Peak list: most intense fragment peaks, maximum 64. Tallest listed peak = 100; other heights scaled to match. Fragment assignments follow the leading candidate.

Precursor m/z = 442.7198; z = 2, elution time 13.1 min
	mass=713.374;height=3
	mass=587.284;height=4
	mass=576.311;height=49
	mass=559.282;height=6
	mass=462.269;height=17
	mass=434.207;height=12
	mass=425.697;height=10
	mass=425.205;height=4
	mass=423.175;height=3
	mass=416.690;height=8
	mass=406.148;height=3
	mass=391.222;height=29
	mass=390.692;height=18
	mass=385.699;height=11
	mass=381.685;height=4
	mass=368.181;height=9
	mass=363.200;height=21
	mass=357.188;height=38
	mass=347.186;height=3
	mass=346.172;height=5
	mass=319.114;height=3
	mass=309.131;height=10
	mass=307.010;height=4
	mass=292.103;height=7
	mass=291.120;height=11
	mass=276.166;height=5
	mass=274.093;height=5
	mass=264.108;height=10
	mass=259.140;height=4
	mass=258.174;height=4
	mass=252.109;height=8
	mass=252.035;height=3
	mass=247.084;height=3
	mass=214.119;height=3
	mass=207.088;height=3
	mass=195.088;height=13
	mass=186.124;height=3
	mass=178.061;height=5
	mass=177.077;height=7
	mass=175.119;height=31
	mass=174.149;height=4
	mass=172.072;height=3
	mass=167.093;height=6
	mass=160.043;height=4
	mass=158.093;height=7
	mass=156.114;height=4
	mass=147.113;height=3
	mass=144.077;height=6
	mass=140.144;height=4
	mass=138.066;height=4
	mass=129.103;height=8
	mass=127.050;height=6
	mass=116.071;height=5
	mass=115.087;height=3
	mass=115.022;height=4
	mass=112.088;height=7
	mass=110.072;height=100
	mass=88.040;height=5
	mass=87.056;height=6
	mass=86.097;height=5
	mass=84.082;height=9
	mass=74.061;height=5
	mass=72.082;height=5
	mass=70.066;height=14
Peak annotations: 72.08 immonium V, 74.06 immonium T, 87.06 a1, 110.07 immonium H, 112.09 immonium R-NH3, 144.08 a2, 158.09 y1-NH3, 167.09 internal GH-CO, 172.07 b2, 175.12 y1, 186.12 internal NV-CO, 195.09 internal GH, 214.12 internal NV, 252.11 internal HN, 259.14 y2-NH3, 276.17 y2, 291.12 b3-H2O, 292.10 b3-NH3, 309.13 b3, 346.17 y3-NH3, 357.19 y6++, 363.20 y3, 385.70 y7++, 406.15 b4-NH3, 423.18 b4, 434.21 parent-NH3++, 462.27 y4, 559.28 y5-NH3, 576.31 y5, 713.37 y6
Suggested sequence: NGHNVSTR
Probability: 0.99
Elemental formula: C34H57N15O13
Monoisotopic mass: 883.4260 Da
Mass error: -1.1 ppm
Share of listed intensity explained: 65%
Source protein: Nucleoid-associated protein Lsr2 (lsr2, I7GA06)
Protein's organism: Mycolicibacterium smegmatis
Neutral mass: 883.425 Da
Stretches of unproven order: none

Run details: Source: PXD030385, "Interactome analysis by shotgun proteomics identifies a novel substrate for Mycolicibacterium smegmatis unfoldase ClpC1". Species sampled: Mycolicibacterium smegmatis MC2 155. Conditions of this sample: strain: MC2155; treatment: anti-FLAG co-immunoprecipitation. Proteins were proteolysed with trypsin. The instrument was Q Exactive.